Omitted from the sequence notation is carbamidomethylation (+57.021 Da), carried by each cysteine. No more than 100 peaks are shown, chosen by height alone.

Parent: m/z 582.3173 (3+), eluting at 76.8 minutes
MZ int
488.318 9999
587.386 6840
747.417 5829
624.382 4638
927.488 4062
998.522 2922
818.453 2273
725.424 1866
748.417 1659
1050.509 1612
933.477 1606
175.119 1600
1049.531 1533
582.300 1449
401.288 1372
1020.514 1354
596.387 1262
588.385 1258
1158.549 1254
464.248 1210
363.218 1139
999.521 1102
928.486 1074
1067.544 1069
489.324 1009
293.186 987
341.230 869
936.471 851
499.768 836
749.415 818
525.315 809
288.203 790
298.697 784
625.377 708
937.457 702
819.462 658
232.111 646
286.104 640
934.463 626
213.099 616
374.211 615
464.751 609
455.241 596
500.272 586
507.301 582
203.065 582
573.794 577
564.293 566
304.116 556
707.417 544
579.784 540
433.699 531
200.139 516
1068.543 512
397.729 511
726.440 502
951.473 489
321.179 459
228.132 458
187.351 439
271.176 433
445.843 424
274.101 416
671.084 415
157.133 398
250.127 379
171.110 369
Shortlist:
  ALRPSVTSDACVSLLR (prob. 99%)
Modified residues: only the fixed ones
Chemical formula: C73H129N23O24S
Calculated monoisotopic mass: 1743.9302 Da
Mass error: -0.0 ppm
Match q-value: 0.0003
Precursor neutral mass: 1743.930 Da
Order not shown by the fragments: A1-R3, P4-S5
Labelled peaks:
488.318	y4
587.386	y5
747.417	y6
624.382	b6
927.488	b9
998.522	b10
818.453	y7
725.424	b7
748.417	y6 13C
933.477	y8
175.119	y1
401.288	y3
1020.514	y9
596.387	a6
588.385	y5 13C
1158.549	b11
464.248	b9^2
363.218	b7^2
999.521	b10 13C
928.486	b9 13C
489.324	y4 13C
341.230	b3
499.768	b10^2
749.415	y6 13C2
525.315	b5
288.203	y2
819.462	y7 13C
286.104	TSD-H2O internal
374.211	y6^2
464.751	b9^2 13C
455.241	b9-H2O^2
500.272	b10^2 13C
507.301	b5-H2O
203.065	SD internal
304.116	TSD internal
707.417	b7-H2O
579.784	b11^2
397.729	b8-H2O^2
271.176	y2-NH3
274.101	SDA internal
157.133	a2

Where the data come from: The sample comes from Arabidopsis thaliana. Purified TPLATE complex crosslinked with DSSO in solution, reduced, alkylated, Trypsin/LysC digested; nanoLC on 50 cm μPAC C18 column, Orbitrap Fusion Lumos data-dependent acquisition with stepped HCD. Enzyme: trypsin.